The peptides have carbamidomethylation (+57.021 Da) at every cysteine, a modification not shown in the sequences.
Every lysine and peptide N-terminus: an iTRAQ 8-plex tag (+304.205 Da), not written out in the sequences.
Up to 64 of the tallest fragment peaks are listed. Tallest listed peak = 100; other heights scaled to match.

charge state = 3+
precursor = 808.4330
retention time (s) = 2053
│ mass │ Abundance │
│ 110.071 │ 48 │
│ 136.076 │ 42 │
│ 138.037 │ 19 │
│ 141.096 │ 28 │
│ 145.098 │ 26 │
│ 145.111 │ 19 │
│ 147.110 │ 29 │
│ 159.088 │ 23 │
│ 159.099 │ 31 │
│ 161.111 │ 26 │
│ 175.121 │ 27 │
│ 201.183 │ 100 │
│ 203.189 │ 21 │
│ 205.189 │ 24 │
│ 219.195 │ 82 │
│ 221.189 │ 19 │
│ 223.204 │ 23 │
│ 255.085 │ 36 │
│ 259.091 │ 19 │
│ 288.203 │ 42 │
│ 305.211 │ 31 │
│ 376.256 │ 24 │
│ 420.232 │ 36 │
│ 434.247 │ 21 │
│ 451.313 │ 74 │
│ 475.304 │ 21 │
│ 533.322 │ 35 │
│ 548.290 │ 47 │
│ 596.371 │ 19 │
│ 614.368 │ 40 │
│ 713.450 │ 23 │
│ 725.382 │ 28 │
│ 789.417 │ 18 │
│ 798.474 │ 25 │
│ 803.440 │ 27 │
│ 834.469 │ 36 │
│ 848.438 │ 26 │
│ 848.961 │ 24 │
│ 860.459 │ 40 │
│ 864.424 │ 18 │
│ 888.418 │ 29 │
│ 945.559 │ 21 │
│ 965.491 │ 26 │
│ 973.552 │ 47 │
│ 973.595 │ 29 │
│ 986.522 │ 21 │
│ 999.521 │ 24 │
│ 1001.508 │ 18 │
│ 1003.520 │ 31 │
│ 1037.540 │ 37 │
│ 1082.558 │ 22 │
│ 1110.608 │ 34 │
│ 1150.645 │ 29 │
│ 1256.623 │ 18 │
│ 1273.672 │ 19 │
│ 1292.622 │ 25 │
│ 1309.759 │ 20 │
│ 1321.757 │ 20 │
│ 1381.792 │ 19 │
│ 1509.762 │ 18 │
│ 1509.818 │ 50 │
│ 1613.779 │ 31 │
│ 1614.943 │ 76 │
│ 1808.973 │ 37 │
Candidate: GIGVDNLHYLN(deam)DGLWK - toss-up
Neutral mass: 2422.277 Da
Fragment annotation: 451.313 -> y1 | 110.071 -> imm H | 973.552 -> b7 | 136.076 -> imm Y | 1037.540 -> y6 | 1110.608 -> b8 | 305.211 -> intact tag | 159.088 -> imm W | 945.559 -> a7 | 1273.672 -> b9

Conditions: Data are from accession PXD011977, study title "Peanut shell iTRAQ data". Taxon: Arachis hypogaea. The peptides come from proteins digested with trypsin. The measurements were made on TripleTOF 5600.